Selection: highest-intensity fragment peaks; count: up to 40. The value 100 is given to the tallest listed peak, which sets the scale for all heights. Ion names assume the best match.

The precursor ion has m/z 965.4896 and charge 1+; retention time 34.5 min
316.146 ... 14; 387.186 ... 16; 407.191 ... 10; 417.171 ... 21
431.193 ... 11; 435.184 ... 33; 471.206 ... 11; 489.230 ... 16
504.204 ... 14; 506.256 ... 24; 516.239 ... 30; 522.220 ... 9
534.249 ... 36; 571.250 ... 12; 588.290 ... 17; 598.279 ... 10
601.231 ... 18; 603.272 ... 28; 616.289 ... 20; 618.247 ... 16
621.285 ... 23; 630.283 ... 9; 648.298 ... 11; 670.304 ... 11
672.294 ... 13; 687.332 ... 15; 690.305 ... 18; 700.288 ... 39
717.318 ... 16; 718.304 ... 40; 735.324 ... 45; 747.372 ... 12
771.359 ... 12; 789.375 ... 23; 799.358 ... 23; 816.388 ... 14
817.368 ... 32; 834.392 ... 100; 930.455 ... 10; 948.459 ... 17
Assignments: a4 407.19, b4-H2O 417.17, b4 435.18, b5-H2O 504.20, b5 522.22, b6-H2O 603.27, b6 621.29, b7-H2O 717.32, b7-NH3 718.30, b7 735.32, b8-H2O 816.39, b8-NH3 817.37, b8 834.39, precursor-NH3 948.46
Likeliest peptide: M(ox)ISSSVNVL - 50%; FASEVSNVL - 40%
Another sequence also explains some of the peaks.

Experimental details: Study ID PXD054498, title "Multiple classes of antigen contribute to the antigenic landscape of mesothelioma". Origin (species): Homo sapiens. Sample details: material: pleural effusion cells; clinical group: epithelioid malignant pleural mesothelioma; extract: HLA class I peptides (W6/32 immunoprecipitation). Proteolytic digestion was not part of the sample preparation. Instrument for these spectra: Bruker Daltonics timsTOF series.